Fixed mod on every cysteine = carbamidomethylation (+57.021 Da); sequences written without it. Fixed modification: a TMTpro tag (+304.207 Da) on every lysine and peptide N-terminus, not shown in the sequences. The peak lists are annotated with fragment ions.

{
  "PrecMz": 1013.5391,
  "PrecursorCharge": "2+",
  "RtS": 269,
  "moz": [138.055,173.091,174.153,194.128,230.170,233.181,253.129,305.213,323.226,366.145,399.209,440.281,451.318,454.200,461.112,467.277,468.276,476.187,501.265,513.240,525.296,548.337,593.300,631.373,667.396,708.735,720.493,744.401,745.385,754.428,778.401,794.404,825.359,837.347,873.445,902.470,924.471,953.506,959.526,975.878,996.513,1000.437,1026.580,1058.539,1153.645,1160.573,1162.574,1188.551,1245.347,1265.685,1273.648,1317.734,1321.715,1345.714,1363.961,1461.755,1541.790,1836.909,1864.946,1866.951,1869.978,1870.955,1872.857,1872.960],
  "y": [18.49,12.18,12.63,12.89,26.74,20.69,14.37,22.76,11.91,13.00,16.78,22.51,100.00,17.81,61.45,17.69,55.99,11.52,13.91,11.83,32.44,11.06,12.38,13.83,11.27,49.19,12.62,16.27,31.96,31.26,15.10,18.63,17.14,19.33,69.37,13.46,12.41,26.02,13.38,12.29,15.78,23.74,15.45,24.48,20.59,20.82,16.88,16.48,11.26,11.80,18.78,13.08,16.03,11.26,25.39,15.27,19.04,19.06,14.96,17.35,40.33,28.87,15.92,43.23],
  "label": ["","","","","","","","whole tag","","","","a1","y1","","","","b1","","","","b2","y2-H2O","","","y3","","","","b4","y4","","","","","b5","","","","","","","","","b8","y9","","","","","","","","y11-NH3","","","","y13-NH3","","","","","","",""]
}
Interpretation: YGYGQGAGTLSTDK
Confidence in the match: 99%
Modifications: only the fixed ones | Molecular formula: C77[13C]14H142N18[15N]4O29 | Calculated mass: 2025.0664 Da | Mass error: -1.4 ppm | Bonds covered: 8 of 13 | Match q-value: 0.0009 | Protein: Cysteine and glycine-rich protein 1 (CSRP1, P21291) | Location: 71-84 | Protein's organism: Homo sapiens | Neutral mass: 2025.064 Da | Termini: one end was not made by the enzyme

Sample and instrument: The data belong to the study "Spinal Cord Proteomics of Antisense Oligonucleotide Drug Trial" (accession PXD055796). The specimen is from Homo sapiens. Experimental condition: run type: fraction series; material: spinal cord tissue; extract: high-pH reversed-phase peptide fraction; fraction: 86. Digestion enzyme: trypsin. Measured on Orbitrap Astral (HCD).